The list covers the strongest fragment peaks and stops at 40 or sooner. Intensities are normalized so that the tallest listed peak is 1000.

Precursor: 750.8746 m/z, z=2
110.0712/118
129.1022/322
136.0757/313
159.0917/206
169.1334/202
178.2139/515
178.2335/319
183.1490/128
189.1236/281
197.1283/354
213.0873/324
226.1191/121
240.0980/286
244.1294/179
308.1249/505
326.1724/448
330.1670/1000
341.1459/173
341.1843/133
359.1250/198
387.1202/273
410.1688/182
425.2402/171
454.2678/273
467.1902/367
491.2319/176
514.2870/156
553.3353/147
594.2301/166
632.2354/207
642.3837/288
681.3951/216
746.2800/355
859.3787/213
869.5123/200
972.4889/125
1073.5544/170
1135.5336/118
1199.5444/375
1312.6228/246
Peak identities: y2+ = 189.1236, y5+ = 514.2870, y6+ = 642.3837, y9+ = 869.5123, b2+ = 240.0980, b3+ = 341.1459, b6+ = 632.2354, b8+ = 746.2800, b12+ = 1199.5444, b13+ = 1312.6228, b4-H2O+ = 410.1688, b5-H2O+ = 467.1902, b12-CH4SO+ = 1135.5336, internal PDL = 326.1724, internal KPD = 341.1843, internal PDLV = 425.2402, internal IKPD = 454.2678
Candidate sequences:
#1 [Gln->pyro-Glu]-QQTSGM[Oxidation]GGIKPDLVA [high]
Modified residues: cyclisation to pyroglutamate on the N-terminus and oxidation on M6; Precursor mass error: +3.8 ppm; Matched intensity: 40%; Bond coverage: 8 of 14; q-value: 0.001; Protein match: Non-specific lipid-transfer protein (Ltp6, Q5UNP2); Protein's organism: Hordeum vulgare; Observed mass: 1499.735 Da; Order not shown by the fragments: Q1-Q2, S4-M6, P11-D12, V14-A15

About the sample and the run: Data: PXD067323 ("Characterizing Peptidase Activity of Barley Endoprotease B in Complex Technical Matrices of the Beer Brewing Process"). Organisms in this study: Hordeum vulgare subsp. vulgare and Komagataella phaffii. Prep note: protease digestion skipped. Data were collected with HCD fragmentation on Orbitrap Fusion Lumos.